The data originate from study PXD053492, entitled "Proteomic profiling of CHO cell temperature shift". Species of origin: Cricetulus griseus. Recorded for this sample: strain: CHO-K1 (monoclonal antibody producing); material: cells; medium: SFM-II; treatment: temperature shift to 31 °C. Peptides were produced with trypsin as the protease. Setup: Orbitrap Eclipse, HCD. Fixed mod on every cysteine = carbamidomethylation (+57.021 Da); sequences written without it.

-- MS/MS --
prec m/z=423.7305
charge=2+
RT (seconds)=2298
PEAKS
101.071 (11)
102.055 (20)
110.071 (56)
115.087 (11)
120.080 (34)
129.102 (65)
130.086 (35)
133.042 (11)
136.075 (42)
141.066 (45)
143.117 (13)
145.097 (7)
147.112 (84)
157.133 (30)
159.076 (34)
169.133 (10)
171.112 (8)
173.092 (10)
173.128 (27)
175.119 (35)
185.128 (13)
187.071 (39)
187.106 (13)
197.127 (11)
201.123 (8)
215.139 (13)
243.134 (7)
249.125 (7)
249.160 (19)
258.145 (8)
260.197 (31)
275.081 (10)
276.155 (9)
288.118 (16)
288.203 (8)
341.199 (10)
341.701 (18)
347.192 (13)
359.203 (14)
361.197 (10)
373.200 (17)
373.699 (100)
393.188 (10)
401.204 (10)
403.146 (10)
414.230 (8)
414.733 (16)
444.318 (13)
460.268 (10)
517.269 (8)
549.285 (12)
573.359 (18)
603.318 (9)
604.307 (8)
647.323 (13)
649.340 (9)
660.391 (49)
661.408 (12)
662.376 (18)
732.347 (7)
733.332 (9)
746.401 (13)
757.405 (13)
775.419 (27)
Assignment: ADSEAILK [very high]
Modified residues: none
Formula: C36H63N9O14
Calculated monoisotopic mass: 845.4494 Da
Error: -3.5 ppm
Bond coverage: 6 of 7
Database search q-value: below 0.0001
Neutral mass: 845.446 Da
Residues the ladder does not order: A5-I6
Identified fragments:
- 147.112: y1
- 260.197: y2
- 444.318: y4
- 573.359: y5
- 660.391: y6
- 775.419: y7
- 187.071: b2
- 403.146: b4
- 129.102: y1-18
- 130.086: y1-17
- 757.405: y7-18
- 159.076: a2
- 288.118: SEA internal
- 401.204: SEAI internal
- 102.055: immonium E